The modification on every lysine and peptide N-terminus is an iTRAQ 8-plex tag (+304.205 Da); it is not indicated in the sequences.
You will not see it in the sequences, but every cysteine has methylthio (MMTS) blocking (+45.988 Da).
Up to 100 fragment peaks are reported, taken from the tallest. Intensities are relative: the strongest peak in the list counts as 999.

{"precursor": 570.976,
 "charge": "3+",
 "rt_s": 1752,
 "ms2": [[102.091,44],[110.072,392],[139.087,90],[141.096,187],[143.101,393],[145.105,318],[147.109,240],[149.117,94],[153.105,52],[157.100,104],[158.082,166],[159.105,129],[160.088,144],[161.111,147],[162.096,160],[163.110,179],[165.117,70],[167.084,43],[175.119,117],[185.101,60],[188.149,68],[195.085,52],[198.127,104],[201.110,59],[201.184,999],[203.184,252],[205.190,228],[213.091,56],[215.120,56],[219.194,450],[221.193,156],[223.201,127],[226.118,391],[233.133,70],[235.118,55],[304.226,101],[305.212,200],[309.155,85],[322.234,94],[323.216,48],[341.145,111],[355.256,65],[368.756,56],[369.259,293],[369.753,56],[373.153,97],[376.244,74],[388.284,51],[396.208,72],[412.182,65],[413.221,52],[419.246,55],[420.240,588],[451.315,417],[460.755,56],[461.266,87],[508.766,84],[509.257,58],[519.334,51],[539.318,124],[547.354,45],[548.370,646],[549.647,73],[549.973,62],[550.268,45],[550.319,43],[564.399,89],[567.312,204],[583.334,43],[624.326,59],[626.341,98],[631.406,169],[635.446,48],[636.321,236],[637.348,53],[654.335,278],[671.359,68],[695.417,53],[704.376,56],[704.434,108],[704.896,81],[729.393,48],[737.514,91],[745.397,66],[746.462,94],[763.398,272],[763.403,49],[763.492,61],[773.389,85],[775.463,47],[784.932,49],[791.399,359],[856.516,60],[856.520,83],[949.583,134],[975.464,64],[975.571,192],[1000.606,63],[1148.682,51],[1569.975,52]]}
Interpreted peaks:
| m/z | ion |
|---|---|
| 110.07 | immonium H |
| 305.21 | whole tag |
| 373.15 | int(PQM[Oxidation]) |
| 396.21 | b4++ |
| 420.24 | b1 |
| 451.32 | y1 |
| 460.76 | y5++ |
| 508.77 | b6++ |
| 539.32 | a2 |
| 548.37 | y2 |
| 567.31 | b2 |
| 626.34 | a3 |
| 631.41 | y3-CH4SO |
| 636.32 | b3-H2O |
| 637.35 | y8-H2O++ |
| 654.34 | b3 |
| 695.42 | y3 |
| 763.40 | a4 |
| 773.39 | b4-H2O |
| 791.40 | b4 |
| 856.52 | y5-CH4SO |
Top hit: DFSHPQM[Oxidation]PK
Reliability: 99%
PTMs: oxidation on M7
Calculated mass: 1709.9021 Da
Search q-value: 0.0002
Protein: T-complex protein 1 subunit epsilon (CCT5, P48643)
Location: 233-241
Protein's organism: Homo sapiens
Order taken from the database: P5-Q6

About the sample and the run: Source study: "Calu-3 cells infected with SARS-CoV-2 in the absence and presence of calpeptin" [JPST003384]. The specimen is from Homo sapiens. The sample: strain: Calu-3; material: cells. Digested with trypsin. Run on TripleTOF 5600.